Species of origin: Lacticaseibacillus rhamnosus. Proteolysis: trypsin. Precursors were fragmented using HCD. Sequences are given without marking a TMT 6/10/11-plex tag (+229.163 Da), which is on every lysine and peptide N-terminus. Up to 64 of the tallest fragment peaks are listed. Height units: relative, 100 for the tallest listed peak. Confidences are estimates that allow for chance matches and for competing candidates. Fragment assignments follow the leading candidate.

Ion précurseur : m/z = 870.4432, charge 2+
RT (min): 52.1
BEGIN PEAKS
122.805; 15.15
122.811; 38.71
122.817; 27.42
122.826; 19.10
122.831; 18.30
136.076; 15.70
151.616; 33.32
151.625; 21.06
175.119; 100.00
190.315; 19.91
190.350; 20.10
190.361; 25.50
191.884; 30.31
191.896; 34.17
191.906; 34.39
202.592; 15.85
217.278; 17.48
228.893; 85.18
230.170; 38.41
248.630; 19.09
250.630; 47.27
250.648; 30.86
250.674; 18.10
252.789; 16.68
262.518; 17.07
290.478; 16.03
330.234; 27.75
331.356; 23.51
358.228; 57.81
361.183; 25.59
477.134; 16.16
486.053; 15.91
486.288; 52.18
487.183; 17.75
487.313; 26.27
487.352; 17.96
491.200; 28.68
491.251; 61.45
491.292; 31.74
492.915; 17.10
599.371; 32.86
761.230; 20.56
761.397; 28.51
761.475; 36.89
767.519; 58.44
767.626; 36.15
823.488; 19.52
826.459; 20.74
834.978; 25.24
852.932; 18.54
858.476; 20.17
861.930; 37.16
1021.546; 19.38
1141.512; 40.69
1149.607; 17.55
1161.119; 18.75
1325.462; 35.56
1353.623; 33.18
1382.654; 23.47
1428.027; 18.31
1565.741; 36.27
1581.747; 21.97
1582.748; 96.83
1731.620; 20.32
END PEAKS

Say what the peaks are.
* 175.12 = y1
* 361.18 = y3
* 1141.51 = y10
* 1382.65 = y12
* 358.23 = b1
* 486.29 = b2
* 599.37 = b3
* 1021.55 = b7
* 1149.61 = b8
* 330.23 = a1
* 861.93 = precursor-NH3^2+
* 136.08 = imm(Y)
* 230.17 = intact tag

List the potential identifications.
QQISTAYQTEADR
Confidence: 99%

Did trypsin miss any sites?
No.